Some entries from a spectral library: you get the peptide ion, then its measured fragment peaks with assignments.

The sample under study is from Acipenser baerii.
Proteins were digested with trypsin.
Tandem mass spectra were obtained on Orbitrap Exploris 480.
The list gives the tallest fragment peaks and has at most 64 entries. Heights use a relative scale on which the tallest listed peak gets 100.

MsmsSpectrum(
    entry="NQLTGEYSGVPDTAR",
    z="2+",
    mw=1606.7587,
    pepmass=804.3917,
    mz_values=np.array([110.071, 120.080, 126.056, 129.099, 132.076, 138.055, 144.067, 147.108, 155.093, 159.102, 169.115, 171.087, 173.106, 175.120, 179.035, 182.046, 186.115, 187.134, 197.092, 201.102, 204.108, 213.135, 215.136, 219.113, 226.091, 243.110, 251.115, 258.129, 259.142, 271.144, 274.095, 291.167, 316.103, 334.116, 345.203, 347.189, 356.192, 364.150, 402.249, 476.255, 503.297, 559.284, 605.300, 640.352, 684.353, 715.374, 786.386, 834.456, 862.370, 878.417, 965.468, 1032.537, 1034.504, 1146.572, 1151.541, 1162.580, 1252.584, 1291.622, 1303.704, 1365.671, 1378.684, 1393.644, 1543.716, 1899.882]),
    intensity_values=np.array([59, 42, 36, 100, 22, 22, 15, 35, 13, 25, 13, 11, 43, 45, 53, 11, 45, 27, 13, 34, 58, 26, 18, 23, 30, 61, 12, 12, 25, 67, 11, 16, 52, 14, 16, 23, 19, 16, 16, 11, 19, 48, 13, 19, 18, 24, 16, 17, 28, 27, 44, 84, 54, 16, 69, 27, 81, 31, 15, 50, 28, 37, 21, 22]),
    label=["", "", "", "", "", "", "", "", "", "", "", "", "", "y1", "", "", "", "", "", "", "", "", "", "", "", "b2", "", "", "", "", "", "", "", "", "", "", "b3", "", "", "", "", "y5", "", "", "", "y7", "", "", "", "", "y9", "", "", "", "y11", "", "y12", "", "", "y13", "", "", "", ""]
)
Conf.: 99%

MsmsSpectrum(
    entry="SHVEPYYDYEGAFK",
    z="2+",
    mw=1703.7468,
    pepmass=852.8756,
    mz_values=np.array([110.071, 120.081, 129.103, 136.076, 147.113, 167.098, 185.159, 195.088, 197.104, 202.083, 208.075, 213.161, 218.150, 225.098, 261.124, 294.182, 306.157, 324.167, 394.172, 422.239, 425.217, 428.287, 453.210, 539.215, 551.284, 714.345, 789.378, 959.371, 991.418, 1155.497, 1252.550, 1381.597]),
    intensity_values=np.array([9, 9, 12, 9, 9, 3, 13, 3, 10, 4, 14, 5, 4, 100, 4, 8, 4, 48, 9, 11, 4, 18, 22, 12, 8, 15, 16, 8, 11, 7, 58, 20]),
    label=["imm(H)", "imm(F)", "y1-H2O", "imm(Y)", "y1", "", "", "", "a2", "", "", "", "", "b2", "PY internal", "y2", "b3-H2O", "b3", "", "y4", "a4", "", "b4", "PYYD internal", "y5", "y6", "", "", "b8", "y9", "y10", "y11"]
)
Conf.: 99%

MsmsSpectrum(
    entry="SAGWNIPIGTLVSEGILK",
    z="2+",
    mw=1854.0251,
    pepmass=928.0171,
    mz_values=np.array([147.113, 159.090, 183.144, 200.139, 211.144, 216.112, 228.134, 244.108, 257.198, 259.141, 260.197, 284.129, 301.129, 330.149, 351.206, 358.151, 367.143, 369.214, 374.182, 384.168, 402.177, 426.194, 430.297, 443.229, 454.200, 464.284, 471.192, 488.222, 499.195, 516.220, 553.368, 559.343, 581.365, 584.284, 594.264, 601.309, 612.279, 629.304, 646.377, 668.400, 739.401, 745.445, 757.416, 779.427, 797.440, 836.452, 854.461, 858.528, 939.557, 949.534, 967.544, 1016.598, 1062.617, 1080.631, 1129.680, 1208.719, 1226.734, 1339.820, 1453.858]),
    intensity_values=np.array([1, 15, 2, 3, 1, 4, 2, 6, 1, 1, 2, 3, 5, 2, 1, 7, 2, 2, 6, 2, 4, 3, 4, 2, 3, 2, 6, 2, 7, 9, 1, 3, 6, 7, 3, 5, 8, 13, 12, 2, 1, 5, 1, 2, 3, 3, 5, 3, 3, 3, 8, 12, 1, 5, 4, 6, 100, 6, 5]),
    label=["y1", "imm(W)", "", "NI-CO internal", "IP internal", "GW-CO internal", "NI internal", "GW internal", "", "", "y2", "", "WN internal", "", "", "GWN internal", "", "PIGT internal", "a4", "b4-H2O", "b4", "", "", "", "", "", "", "a5", "b5-NH3", "b5", "", "y5", "PIGTLV internal", "", "", "a6", "b6-NH3", "b6", "y6", "", "", "y7", "", "", "", "", "", "y8", "", "", "", "y10", "", "", "y11", "y12-H2O", "y12", "y13", "y14"]
)
Conf.: 99%

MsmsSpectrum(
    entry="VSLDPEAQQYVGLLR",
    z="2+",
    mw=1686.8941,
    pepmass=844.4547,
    mz_values=np.array([110.070, 120.082, 129.101, 136.077, 147.106, 159.110, 173.125, 175.119, 177.102, 187.106, 199.115, 201.123, 205.097, 213.104, 227.105, 229.118, 282.176, 288.203, 298.139, 316.152, 342.131, 366.191, 397.210, 415.219, 426.199, 458.308, 472.202, 536.311, 557.380, 720.441, 816.400, 848.498, 944.492, 959.537, 968.490, 976.556, 1017.519, 1047.594, 1099.576, 1113.604, 1130.597, 1158.638, 1176.640, 1201.638, 1256.668, 1256.679, 1273.689, 1388.715, 1388.738, 1686.936]),
    intensity_values=np.array([2, 5, 4, 1, 2, 5, 3, 4, 5, 10, 3, 3, 2, 2, 6, 2, 5, 2, 4, 8, 2, 2, 1, 7, 3, 10, 3, 3, 5, 10, 2, 14, 1, 2, 1, 16, 2, 20, 2, 1, 2, 1, 8, 2, 5, 2, 100, 14, 2, 17]),
    label=["", "", "", "imm(Y)", "", "", "", "y1", "", "b2", "", "SL internal", "", "", "PE internal", "LD internal", "", "y2", "PEA internal", "SLD internal", "DPE internal", "", "b4-H2O", "b4", "PEAQ internal", "y4", "", "", "y5", "y6", "", "y7", "", "y8-NH3", "", "y8", "", "y9", "", "", "", "", "y10", "", "y11-NH3", "", "y11", "y12", "", ""]
)
Conf.: 99%